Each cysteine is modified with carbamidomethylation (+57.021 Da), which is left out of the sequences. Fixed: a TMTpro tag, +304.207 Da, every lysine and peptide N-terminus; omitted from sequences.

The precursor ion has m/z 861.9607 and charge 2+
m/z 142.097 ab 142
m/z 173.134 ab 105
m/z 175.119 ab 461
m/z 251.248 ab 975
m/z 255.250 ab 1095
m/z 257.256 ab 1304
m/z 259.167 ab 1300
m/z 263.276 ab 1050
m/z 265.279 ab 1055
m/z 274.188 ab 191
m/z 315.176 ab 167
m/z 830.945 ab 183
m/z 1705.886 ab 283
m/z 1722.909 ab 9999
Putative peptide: ATNLNCSVVADVR [0.60]
Peak identities: 1722.909 (precursor), 175.119 (y1), 274.188 (y2)

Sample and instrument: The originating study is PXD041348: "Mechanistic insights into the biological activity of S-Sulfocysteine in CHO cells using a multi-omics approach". The sample was prepared from Cricetulus griseus. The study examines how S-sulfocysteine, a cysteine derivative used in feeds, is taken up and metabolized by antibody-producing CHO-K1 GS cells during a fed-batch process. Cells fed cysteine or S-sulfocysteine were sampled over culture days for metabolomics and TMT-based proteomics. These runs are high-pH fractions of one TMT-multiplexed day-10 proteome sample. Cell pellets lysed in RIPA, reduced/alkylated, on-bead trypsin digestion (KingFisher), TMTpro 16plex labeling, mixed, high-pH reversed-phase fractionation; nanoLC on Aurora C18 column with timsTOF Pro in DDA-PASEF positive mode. Digest: trypsin. These spectra were measured on timsTOF Pro.